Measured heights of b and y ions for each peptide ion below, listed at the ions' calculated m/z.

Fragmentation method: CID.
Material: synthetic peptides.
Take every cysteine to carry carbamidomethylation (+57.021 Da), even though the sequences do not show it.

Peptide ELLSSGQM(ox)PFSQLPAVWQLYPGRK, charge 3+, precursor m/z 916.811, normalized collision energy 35
356.218  3% b3
360.235  1% y3
431.251  2% y7++
443.250  2% b4
457.288  11% y4
524.290  9% y8++
530.282  2% b5
573.825  4% y9++
587.304  1% b6
609.343  2% y10++
620.352  10% y5
657.870  31% y11++
714.411  9% y12++
715.362  8% b7
733.436  8% y6
778.441  7% y13++
821.957  13% y14++
861.494  10% y7
862.398  17% b8
895.491  28% y15++
944.017  100% y16++
959.450  2% b9
1017.535  35% y17++
1047.573  7% y8
1081.564  13% y18++
1106.519  4% b10
1110.075  47% y19++
1146.642  3% y9
1153.591  39% y20++
1193.551  3% b11
1197.107  46% y21++
1217.679  5% y10
1253.649  16% y22++
1301.660  2% b23++
1310.191  2% y23++
1314.732  4% y11
1321.609  1% b12
1434.693  4% b13
1701.852  1% b16

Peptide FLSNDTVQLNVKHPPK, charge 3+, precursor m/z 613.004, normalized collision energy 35
261.160  6% b2
341.218  3% y3
530.817  1% y9++
577.262  2% b5
580.351  3% y10++
630.875  3% y11++
688.388  3% y12++
745.410  6% y13++
748.896  1% b13++
788.926  100% y14++
845.949  5% b15++

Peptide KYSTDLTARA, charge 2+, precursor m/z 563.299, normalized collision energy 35
246.156  2% y2
292.166  12% b2
317.193  4% y3
354.682  2% b6++
374.203  2% y7++
379.198  3% b3
405.206  2% b7++
417.719  2% y8++
418.241  11% y4
440.724  9% b8++
480.245  4% b4
499.251  9% y9++
518.775  73% b9++
531.325  53% y5
595.272  18% b5
646.352  15% y6
708.356  6% b6
747.400  21% y7
809.404  3% b7
834.432  100% y8
880.441  7% b8
997.495  96% y9

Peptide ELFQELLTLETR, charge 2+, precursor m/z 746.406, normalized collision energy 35
243.134  3% b2
276.167  28% y2
390.202  4% b3
405.209  50% y3
518.261  51% b4
551.809  3% y9++
619.341  100% y5
625.343  29% y10++
647.304  11% b5
732.425  63% y6
760.388  11% b6
845.509  44% y7
873.472  30% b7
974.519  48% b8
1087.603  10% b9
1102.610  17% y9
1216.646  9% b10
1249.679  8% y10
1317.694  2% b11

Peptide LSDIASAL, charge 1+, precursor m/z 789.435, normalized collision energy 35
316.150  6% b3
361.208  3% y4
429.234  5% b4
474.292  6% y5
500.271  21% b5
587.304  16% b6
589.319  2% y6
658.341  100% b7
676.351  2% y7